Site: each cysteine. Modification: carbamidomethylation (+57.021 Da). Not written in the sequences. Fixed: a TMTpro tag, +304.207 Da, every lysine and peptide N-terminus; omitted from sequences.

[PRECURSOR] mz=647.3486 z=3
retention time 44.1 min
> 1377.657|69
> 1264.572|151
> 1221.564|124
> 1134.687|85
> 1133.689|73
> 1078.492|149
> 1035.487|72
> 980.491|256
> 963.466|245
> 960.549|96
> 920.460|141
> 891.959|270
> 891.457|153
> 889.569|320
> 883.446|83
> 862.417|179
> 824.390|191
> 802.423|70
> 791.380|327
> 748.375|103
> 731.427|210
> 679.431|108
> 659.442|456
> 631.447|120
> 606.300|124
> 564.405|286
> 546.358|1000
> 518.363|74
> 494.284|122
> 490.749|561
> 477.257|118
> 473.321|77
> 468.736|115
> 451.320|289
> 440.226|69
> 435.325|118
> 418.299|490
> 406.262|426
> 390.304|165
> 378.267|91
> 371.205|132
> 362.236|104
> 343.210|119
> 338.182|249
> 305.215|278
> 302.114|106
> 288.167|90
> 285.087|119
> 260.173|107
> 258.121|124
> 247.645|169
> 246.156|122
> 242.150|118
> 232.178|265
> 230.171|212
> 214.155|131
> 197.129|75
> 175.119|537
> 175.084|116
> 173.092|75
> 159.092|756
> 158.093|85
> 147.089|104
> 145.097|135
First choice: LQIWDTAGQERYR
Estimated confidence: 0.65
Also possible: LQLWDTAGQERYR 0.35
The I/L forms fit the peaks equally well.
Assigned peaks for the first candidate: internal TA-CO 145.097, y1-NH3 158.093, immonium W 159.092, internal TA 173.092, y1 175.119, internal QI-CO 214.155, internal QI 242.150, y3++ 247.645, internal WD 302.114, intact tag 305.215, y2 338.182, a1 390.304, b1 418.299, y7++ 440.226, y3-NH3 477.257, y8++ 490.749, y3 494.284, a2 518.363, b2 546.358, y4-NH3 606.300, a3 631.447, b3 659.442, y6-NH3 791.380, y7-NH3 862.417, b5 960.549, y8-NH3 963.466, y8 980.491, y9-NH3 1078.492, y10-NH3 1264.572, y11-NH3 1377.657

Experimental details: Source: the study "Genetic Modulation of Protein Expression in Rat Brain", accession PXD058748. Source organism: Rattus norvegicus. Recorded for this sample: material: whole brain. Digestion was done with trypsin. Fragmentation: HCD; instrument: Orbitrap Fusion.